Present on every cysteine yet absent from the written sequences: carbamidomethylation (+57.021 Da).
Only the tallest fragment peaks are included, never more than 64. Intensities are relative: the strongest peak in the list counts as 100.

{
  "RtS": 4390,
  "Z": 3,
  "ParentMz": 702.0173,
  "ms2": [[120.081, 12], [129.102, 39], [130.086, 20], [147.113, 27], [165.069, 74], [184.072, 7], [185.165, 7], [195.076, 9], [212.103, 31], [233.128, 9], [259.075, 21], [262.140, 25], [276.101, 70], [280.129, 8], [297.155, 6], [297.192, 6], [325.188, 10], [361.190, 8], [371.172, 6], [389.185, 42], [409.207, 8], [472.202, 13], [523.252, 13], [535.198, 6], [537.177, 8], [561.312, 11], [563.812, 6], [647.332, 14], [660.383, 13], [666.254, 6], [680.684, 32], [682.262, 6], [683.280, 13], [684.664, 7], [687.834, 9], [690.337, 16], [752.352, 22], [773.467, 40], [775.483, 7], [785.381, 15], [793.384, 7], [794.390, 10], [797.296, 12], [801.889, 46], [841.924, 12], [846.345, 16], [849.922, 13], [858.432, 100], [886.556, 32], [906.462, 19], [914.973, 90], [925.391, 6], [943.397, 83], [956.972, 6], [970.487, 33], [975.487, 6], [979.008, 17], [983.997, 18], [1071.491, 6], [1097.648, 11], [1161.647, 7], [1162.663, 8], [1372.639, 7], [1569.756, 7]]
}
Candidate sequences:
* M(+15.99)QILVERFKPYCNFDK, probability 0.99
Chemical formula: C95H146N24O26S2
Precursor mass error: +0.9 ppm
Explained intensity: 73%
Bonds covered: 14 of 15
Measured neutral mass: 2103.030 Da
Residues whose order the peaks leave open: R7-F8
Ions assigned:
y1: 147.113
y2: 262.140
y3: 409.207
y4: 523.252
y5: 683.280
y6: 846.345
y7: 943.397
y7(2+): 472.202
y8: 1071.491
y10(2+): 687.834
y11(2+): 752.352
y12(2+): 801.889
y13(2+): 858.432
y14(2+): 914.973
y15(2+): 979.008
b2: 276.101
b3: 389.185
b9: 1161.647
y1-H2O: 129.102
y1-NH3: 130.086
y5-NH3: 666.254
y7-H2O: 925.391
y12-NH3(2+): 793.384
y13-NH3(2+): 849.922
y14-NH3(2+): 906.462
y15-NH3(2+): 970.487
b2-CH4SO: 212.103
b2-NH3: 259.075
b3-CH4SO: 325.188
b3-H2O: 371.172
b9-CH4SO: 1097.648
a3: 361.190
precursor-CH4SO(3+): 680.684
PYCN internal: 535.198
CNFD internal: 537.177
ERFK internal: 561.312
PYCNF internal: 682.262
PYCNFD internal: 797.296
immonium F: 120.081

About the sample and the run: Protease for the digest: trypsin. Mass spectrometer Orbitrap Exploris 480, fragmentation HCD.